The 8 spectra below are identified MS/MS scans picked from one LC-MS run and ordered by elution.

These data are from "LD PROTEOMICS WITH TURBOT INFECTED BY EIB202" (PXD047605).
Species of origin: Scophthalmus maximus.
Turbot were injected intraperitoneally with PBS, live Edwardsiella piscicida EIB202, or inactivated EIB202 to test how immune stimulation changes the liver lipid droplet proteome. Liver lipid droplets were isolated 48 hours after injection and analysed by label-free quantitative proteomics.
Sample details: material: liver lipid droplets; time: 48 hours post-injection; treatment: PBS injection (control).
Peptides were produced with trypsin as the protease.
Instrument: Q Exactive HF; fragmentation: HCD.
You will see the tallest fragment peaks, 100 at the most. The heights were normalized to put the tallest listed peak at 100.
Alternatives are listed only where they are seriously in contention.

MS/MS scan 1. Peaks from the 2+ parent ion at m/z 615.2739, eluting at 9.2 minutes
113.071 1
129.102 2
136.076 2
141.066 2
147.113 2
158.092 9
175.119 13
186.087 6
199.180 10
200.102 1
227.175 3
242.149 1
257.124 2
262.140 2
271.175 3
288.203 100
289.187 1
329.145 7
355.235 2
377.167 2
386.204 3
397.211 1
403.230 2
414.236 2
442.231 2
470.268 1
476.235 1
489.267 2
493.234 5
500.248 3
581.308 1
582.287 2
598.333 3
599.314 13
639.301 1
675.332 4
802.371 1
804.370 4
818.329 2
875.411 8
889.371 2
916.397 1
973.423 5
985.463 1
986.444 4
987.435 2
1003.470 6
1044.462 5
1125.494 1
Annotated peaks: 147.113 -> y1 +K, 262.140 -> y2 +D, 377.167 -> y3 +N[Deamidated], 476.235 -> y4 +V, 639.301 -> y5 +Y, 916.397 -> y7 +NY, 973.423 -> y8 +G, 1044.462 -> y9 +A, 186.087 -> b2 +NA, 257.124 -> b3 +A, 129.102 -> y1-H2O, 158.092 -> a2, 136.076 -> immonium Y
Assignment: NAAGNYYVN[Deamidated]DK
Est. probability: 99%
Formula: C53H76N14O20
Monoisotopic mass: 1228.5360 Da
Matched intensity: 15%
Order taken from the database: N1-A2, N5-Y6

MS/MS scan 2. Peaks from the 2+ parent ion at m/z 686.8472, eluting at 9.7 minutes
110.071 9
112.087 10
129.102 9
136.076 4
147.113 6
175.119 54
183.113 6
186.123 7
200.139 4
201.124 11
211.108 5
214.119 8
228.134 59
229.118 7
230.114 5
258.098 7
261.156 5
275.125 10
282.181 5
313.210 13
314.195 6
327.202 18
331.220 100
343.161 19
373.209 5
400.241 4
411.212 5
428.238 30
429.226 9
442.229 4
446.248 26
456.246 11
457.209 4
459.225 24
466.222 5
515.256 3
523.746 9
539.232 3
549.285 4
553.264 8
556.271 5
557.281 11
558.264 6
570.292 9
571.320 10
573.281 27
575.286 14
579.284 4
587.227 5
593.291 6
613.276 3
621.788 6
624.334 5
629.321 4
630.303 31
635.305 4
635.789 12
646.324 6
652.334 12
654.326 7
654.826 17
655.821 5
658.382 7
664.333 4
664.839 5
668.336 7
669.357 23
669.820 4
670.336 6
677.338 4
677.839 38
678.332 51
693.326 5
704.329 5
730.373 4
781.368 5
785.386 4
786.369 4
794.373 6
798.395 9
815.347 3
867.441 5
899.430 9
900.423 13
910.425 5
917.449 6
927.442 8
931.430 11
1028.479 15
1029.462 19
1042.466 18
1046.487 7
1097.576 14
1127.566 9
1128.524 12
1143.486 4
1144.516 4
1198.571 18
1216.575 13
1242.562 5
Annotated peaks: 175.119 -> y1 +R, 331.220 -> y2 +R, 446.248 -> y3 +N[Deamidated], 575.286 -> y4 +E, 704.329 -> y5 +E, 917.449 -> y7 +NV, 459.225 -> y7 2+, 1046.487 -> y8 +E, 523.746 -> y8 2+, 573.281 -> y9 2+ +V, 630.303 -> y10 2+ +N, 228.134 -> b2 +IN, 327.202 -> b3 +V, 456.246 -> b4 +E, 570.292 -> b5 +N, 669.357 -> b6 +V, 798.395 -> b7 +E, 927.442 -> b8 +E, 1042.466 -> b9 +N[Deamidated], 1198.571 -> b10 +R, 313.210 -> y2-H2O, 314.195 -> y2-NH3, 428.238 -> y3-H2O, 557.281 -> y4-H2O, 558.264 -> y4-NH3, 785.386 -> y6-H2O, 786.369 -> y6-NH3, 899.430 -> y7-H2O, 900.423 -> y7-NH3, 1028.479 -> y8-H2O, 1029.462 -> y8-NH3, 1128.524 -> y9-NH3, 1242.562 -> y10-NH3, 621.788 -> y10-NH3 2+, 211.108 -> b2-NH3, 553.264 -> b5-NH3, 652.334 -> b6-NH3, 781.368 -> b7-NH3, 200.139 -> a2, 677.839 -> parent-H2O 2+, 678.332 -> parent-NH3 2+, 186.123 -> int(NV-CO), 201.124 -> int(VE-CO), 214.119 -> int(NV), 229.118 -> int(VE), 343.161 -> int(NVE), 442.229 -> int(VENV), 112.087 -> immonium R-NH3
Assignment: INVENVEEN[Deamidated]RR
Est. probability: 99%
Formula: C55H93N19O22
Monoisotopic mass: 1371.6743 Da
Matched intensity: 72%
Order taken from the database: none

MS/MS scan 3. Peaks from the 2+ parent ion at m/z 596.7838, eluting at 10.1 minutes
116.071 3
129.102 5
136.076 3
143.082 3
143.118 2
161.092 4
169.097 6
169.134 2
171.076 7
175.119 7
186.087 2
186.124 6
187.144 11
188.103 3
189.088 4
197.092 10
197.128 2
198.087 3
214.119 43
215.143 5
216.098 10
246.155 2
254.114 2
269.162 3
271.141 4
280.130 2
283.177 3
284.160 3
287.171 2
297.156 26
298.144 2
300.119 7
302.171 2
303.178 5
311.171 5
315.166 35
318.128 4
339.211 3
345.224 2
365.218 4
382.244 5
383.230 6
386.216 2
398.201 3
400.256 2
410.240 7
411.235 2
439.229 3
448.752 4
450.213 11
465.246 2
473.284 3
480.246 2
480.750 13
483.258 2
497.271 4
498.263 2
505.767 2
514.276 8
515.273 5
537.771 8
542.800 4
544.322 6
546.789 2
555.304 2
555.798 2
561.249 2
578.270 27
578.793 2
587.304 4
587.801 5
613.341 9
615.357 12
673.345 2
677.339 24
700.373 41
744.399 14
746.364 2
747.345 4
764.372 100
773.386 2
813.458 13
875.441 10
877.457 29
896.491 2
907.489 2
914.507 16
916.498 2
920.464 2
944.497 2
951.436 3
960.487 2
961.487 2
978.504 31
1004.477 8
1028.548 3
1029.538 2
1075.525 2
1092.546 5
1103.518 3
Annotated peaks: 175.119 -> y1 +R, 246.155 -> y2 +A, 345.224 -> y3 +V, 473.284 -> y4 +Q, 544.322 -> y5 +A, 615.357 -> y6 +A, 744.399 -> y7 +E, 875.441 -> y8 +M, 1004.477 -> y9 +E, 189.088 -> b2 +ST, 318.128 -> b3 +E, 171.076 -> b2-H2O, 300.119 -> b3-H2O, 161.092 -> a2
Assignment: STEMEAAQVAR
Est. probability: 90%
Formula: C47H81N15O19S
Monoisotopic mass: 1191.5554 Da
Matched intensity: 12%
Order taken from the database: S1-T2

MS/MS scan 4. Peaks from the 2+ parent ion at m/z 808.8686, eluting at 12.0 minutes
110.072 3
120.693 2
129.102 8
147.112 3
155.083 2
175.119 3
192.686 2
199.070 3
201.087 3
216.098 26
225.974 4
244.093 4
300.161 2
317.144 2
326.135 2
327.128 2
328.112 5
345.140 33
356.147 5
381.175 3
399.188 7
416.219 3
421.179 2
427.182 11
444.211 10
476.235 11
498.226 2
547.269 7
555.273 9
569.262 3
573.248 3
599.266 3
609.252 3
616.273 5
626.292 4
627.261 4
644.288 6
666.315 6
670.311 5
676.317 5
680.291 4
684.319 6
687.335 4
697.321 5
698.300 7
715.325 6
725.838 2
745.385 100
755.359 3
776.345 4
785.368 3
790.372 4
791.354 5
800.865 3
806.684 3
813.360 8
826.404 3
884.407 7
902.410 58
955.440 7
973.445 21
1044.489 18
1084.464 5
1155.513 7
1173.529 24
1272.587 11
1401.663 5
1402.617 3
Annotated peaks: 476.235 -> y4, 547.269 -> y5 +A, 676.317 -> y6 +E, 902.410 -> y8 +PE, 973.445 -> y9 +A, 1044.489 -> y10 +A, 1173.529 -> y11 +E, 1272.587 -> y12 +V, 216.098 -> b2 +TN, 345.140 -> b3 +E, 444.211 -> b4 +V, 573.248 -> b5 +E, 644.288 -> b6 +A, 715.325 -> b7 +A, 201.087 -> y2-H2O, 884.407 -> y8-H2O, 955.440 -> y9-H2O, 1155.513 -> y11-H2O, 199.070 -> b2-NH3, 327.128 -> b3-H2O, 328.112 -> b3-NH3, 427.182 -> b4-NH3, 627.261 -> b6-NH3, 697.321 -> b7-H2O, 698.300 -> b7-NH3, 626.292 -> b12-H2O 2+, 317.144 -> a3, 687.335 -> a7, 244.093 -> int(NE), 356.147 -> int(PEE), 555.273 -> int(PEEAK), 684.319 -> int(PEEAKE)
Assignment: TNEVEAAPEEAKEEA
Est. probability: 99%
Formula: C66H105N17O30
Monoisotopic mass: 1615.7213 Da
Matched intensity: 60%
Protein: High-mobility group nucleosome binding domain 1-like (SMAX5B_018925, A0A2U9C878)
Order taken from the database: T1-N2, P8-E9, K12-A15

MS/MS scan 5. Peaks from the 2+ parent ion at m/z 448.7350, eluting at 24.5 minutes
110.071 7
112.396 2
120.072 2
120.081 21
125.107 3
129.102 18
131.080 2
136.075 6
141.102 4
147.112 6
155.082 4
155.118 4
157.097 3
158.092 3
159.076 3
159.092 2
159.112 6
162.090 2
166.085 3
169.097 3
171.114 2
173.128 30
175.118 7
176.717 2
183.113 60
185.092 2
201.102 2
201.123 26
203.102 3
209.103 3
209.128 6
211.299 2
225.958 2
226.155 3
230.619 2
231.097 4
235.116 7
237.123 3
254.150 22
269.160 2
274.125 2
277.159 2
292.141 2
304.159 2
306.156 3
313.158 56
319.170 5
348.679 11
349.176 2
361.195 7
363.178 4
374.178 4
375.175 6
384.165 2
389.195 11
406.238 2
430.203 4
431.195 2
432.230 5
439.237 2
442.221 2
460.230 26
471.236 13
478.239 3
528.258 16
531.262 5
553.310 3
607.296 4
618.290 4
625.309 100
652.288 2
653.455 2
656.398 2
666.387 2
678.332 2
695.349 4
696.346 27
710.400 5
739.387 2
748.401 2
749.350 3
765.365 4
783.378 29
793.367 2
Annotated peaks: 166.085 -> y1 +F, 237.123 -> y2 +A, 374.178 -> y3 +H, 471.236 -> y4 +P, 528.258 -> y5 +G, 625.309 -> y6 +P, 313.158 -> y6 2+, 696.346 -> y7 +A, 348.679 -> y7 2+, 783.378 -> y8 +S, 201.123 -> b2 +LS, 765.365 -> y8-H2O, 183.113 -> b2-H2O, 254.150 -> b3-H2O, 173.128 -> a2, 131.080 -> int(SA-CO), 141.102 -> int(AP-CO), 155.082 -> int(PG), 159.076 -> int(SA), 169.097 -> int(AP), 209.103 -> int(HA), 292.141 -> int(GPH), 306.156 -> int(PHA), 363.178 -> int(GPHA), 389.195 -> int(PGPH), 460.230 -> int(PGPHA), 110.071 -> immonium H, 120.081 -> immonium F
Assignment: LSAPGPHAF
Est. probability: 99%
Formula: C42H61N11O11
Monoisotopic mass: 895.4552 Da
Matched intensity: 72%
Order taken from the database: none

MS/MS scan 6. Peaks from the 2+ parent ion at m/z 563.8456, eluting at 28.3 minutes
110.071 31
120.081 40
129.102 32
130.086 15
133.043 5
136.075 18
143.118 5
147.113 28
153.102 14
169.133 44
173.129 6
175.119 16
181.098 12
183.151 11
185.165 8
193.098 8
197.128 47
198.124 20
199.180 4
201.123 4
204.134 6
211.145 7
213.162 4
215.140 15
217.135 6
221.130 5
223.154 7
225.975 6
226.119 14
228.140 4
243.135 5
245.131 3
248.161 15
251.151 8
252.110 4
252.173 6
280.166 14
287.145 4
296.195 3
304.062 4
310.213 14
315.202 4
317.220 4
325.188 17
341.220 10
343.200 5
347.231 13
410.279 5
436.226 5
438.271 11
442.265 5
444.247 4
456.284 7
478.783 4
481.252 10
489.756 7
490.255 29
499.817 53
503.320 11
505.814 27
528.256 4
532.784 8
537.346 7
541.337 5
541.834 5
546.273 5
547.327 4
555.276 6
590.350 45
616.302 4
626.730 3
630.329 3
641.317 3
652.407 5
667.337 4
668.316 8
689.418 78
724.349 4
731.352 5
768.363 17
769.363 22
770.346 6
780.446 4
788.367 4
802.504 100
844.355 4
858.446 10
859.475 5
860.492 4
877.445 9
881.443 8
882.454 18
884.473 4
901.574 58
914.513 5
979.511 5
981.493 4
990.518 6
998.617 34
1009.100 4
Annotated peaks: 147.113 -> y1 +K, 248.161 -> y2 +T, 347.231 -> y3 +V, 503.320 -> y5 +GV, 590.350 -> y6 +S, 689.418 -> y7 +V, 802.504 -> y8 +I, 901.574 -> y9 +V, 499.817 -> y10 2+ +P, 226.119 -> b2 +[Carbamidomethyl]-AP, 325.188 -> b3 +V, 438.271 -> b4 +I, 537.346 -> b5 +V, 129.102 -> y1-H2O, 130.086 -> y1-NH3, 198.124 -> a2, 410.279 -> a4, 169.133 -> int(PV-CO), 173.129 -> int(VT-CO), 185.165 -> int(VI-CO), 197.128 -> int(PV), 201.123 -> int(VT), 213.162 -> int(VI), 310.213 -> int(PVI), 343.200 -> int(VSGV)
Assignment: [Carbamidomethyl]-APVIVSGVVTK
Est. probability: 85%
Formula: C51H91N13O15
Monoisotopic mass: 1125.6758 Da
Matched intensity: 51%
Protein: Death-associated protein (DAP, A0A2U9CW29)
Order taken from the database: G7-V8

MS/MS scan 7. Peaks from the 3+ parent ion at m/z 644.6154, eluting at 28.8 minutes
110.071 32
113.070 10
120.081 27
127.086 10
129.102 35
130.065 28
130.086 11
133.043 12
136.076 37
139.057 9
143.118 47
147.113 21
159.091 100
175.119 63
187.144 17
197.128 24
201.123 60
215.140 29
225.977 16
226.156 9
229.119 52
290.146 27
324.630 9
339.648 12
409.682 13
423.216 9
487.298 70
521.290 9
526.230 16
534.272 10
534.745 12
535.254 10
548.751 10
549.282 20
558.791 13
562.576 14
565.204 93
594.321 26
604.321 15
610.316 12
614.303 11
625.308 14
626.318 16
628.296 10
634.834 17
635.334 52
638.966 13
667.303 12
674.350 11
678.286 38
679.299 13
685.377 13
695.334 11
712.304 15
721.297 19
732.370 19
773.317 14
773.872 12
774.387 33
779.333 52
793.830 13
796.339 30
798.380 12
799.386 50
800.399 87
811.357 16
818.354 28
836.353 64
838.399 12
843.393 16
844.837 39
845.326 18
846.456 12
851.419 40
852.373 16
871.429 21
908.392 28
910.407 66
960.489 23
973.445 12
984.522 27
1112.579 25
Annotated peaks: 175.119 -> y1 +R, 290.146 -> y2 +D, 565.204 -> y4 +C[Carbamidomethyl]D, 678.286 -> y5 +I, 339.648 -> y5 2+, 779.333 -> y6 +T, 836.353 -> y7 +G, 721.297 -> y12 2+, 852.373 -> y14 2+ +VY, 229.119 -> b2 +VE, 910.407 -> b8, 548.751 -> b9 2+ +W, 818.354 -> y7-H2O, 409.682 -> y7-H2O 2+, 712.304 -> y12-H2O 2+, 793.830 -> y13-H2O 2+, 201.123 -> a2, 110.071 -> immonium H, 133.043 -> immonium C(cam), 136.076 -> immonium Y, 159.091 -> immonium W
Assignment: VEVYHD[Dehydrated]GQWGTIC[Carbamidomethyl]DDR
Est. probability: 85%
Formula: C83H118N24O28S
Monoisotopic mass: 1930.8268 Da
Matched intensity: 39%
Order taken from the database: V1-E2, V3-Y4, H5-Q8, C13-D14

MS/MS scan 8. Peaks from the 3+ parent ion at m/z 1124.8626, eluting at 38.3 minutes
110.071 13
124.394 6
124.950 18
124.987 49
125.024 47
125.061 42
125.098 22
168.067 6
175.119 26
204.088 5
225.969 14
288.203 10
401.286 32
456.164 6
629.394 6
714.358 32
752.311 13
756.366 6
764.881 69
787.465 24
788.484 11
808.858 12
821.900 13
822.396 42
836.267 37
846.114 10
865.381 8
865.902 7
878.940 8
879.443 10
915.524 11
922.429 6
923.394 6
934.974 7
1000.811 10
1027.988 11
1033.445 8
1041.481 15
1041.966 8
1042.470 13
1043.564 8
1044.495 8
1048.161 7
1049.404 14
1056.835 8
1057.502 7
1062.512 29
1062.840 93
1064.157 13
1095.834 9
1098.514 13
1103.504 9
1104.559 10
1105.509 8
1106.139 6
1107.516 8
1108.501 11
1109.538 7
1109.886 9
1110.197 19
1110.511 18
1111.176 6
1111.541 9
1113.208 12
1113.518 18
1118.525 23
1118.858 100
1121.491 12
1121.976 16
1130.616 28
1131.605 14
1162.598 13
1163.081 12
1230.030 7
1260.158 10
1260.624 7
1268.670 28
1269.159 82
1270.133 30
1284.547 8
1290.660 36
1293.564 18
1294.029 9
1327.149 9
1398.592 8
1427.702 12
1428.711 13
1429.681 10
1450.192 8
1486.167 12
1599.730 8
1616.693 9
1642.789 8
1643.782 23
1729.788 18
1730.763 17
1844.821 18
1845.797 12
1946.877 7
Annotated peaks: 175.119 -> y1 +R, 288.203 -> y2 +L, 401.286 -> y3 +I, 629.394 -> y5 +LD, 787.465 -> y7 +GT, 915.524 -> y8 +Q, 1043.564 -> y9 +Q, 1130.616 -> y10 +S, 1290.660 -> y11 +C[Carbamidomethyl], 1427.702 -> y12 +H, 714.358 -> y12 2+, 764.881 -> y13 2+ +T, 1643.782 -> y14 +N[Deamidated], 822.396 -> y14 2+, 878.940 -> y15 2+ +I, 1162.598 -> y20 2+, 1269.159 -> y22 2+ +GR, 1450.192 -> y25 2+ +C[Carbamidomethyl]SD, 1062.840 -> y28 3+ +GET, 836.267 -> b8, 1049.404 -> b10 +GR, 752.311 -> b14 2+, 1616.693 -> b15 +L, 808.858 -> b15 2+, 1729.788 -> b16 +I, 865.381 -> b16 2+, 1844.821 -> b17 +N[Deamidated], 1041.966 -> b19 2+ +TH, 1121.976 -> b20 2+ +C[Carbamidomethyl], 1293.564 -> b23 2+ +SQQ, 1599.730 -> b29 2+, 756.366 -> y13-NH3 2+, 1260.158 -> y22-H2O 2+, 1260.624 -> y22-NH3 2+, 456.164 -> b5-H2O, 1033.445 -> b19-NH3 2+, 1284.547 -> b23-H2O 2+, 1118.858 -> parent-H2O 3+, 110.071 -> immonium H, 879.443 -> y15 2+ 13C, 1042.470 -> b19 2+ 13C, 1428.711 -> y12 13C
Assignment: ADGETC[Carbamidomethyl]SDGRPTQQLIN[Deamidated]THC[Carbamidomethyl]SQQGTLDILR
Est. probability: 98%
Formula: C135H222N44O53S2
Monoisotopic mass: 3371.5470 Da
Matched intensity: 55%
Order taken from the database: A1-D2, G3-T5, C6-D8, G9-R10, P11-Q14, G24-T25, L26-D27